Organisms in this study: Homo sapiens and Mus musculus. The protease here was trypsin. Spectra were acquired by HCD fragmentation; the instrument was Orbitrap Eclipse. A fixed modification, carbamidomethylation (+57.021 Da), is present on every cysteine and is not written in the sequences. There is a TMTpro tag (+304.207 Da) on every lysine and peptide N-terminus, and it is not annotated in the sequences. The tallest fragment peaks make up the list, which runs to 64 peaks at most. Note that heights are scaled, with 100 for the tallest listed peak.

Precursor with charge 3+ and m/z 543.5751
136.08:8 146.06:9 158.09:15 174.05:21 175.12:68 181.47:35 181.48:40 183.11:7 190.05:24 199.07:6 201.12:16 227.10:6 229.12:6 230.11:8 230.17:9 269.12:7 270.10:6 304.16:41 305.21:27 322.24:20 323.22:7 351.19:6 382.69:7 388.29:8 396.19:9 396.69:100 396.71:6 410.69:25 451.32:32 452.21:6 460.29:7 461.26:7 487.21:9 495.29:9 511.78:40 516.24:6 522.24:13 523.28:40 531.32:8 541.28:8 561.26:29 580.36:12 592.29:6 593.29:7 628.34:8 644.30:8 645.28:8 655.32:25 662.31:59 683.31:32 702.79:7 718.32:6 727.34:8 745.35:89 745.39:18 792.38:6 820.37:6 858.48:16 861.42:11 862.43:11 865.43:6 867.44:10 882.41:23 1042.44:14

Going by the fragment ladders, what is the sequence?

The precursor sits at m/z 543.5751 with charge 3+, so the neutral mass is 1627.703 Da.

y series, reading in from the C-terminus, initial value water plus a proton (19.018):
y1 175.12: +156.10 = R
y2 304.16: +129.04 = E
y4 561.26: +257.10 = tentatively A + W, or C(+57.02) + P, or E + Q, order unknown
y5 662.31: +101.05 = T
From the final y ion to the full peptide (MH+): 966.40 = a stretch that the mass alone does not identify

b series from the N-terminal end, starting value H+ (1.007):
b(n) 523.28: +522.27 = tentatively A + M(+15.99), or M + S, after taking off the terminal +304.21, order unknown
b(n) 683.31: +160.03 = C(+57.02)
b(n) 820.37: +137.06 = H

Joining the ladders at b 820.37 and y 662.31: 147.04 = M(+15.99)

Sequence with mass gaps: {522.27}CHM[+15.9949]T{257.10}ER.

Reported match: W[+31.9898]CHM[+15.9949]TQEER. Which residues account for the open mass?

522.27 = [+304.2071]-W[+31.9898] (calculated 522.276)
257.10 = QE (calculated 257.101)
The peptide's calculated mass is 1627.704 Da.

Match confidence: highly likely
Peak assignments:
- y1, 175.12
- y2, 304.16
- y4, 561.26
- y5, 662.31
- b1, 523.28
- b2, 683.31
- b3, 820.37
- b3^2, 410.69
- y1-NH3, 158.09
- y5-H2O, 644.30
- y5-NH3, 645.28
- y6-CH4SO, 745.35
- y7-CH4SO, 882.41
- y8-CH4SO, 1042.44
- a1, 495.29
- a2, 655.32
- a3, 792.38
- p-CH4SO^3, 522.24
- cleaved tag, 305.21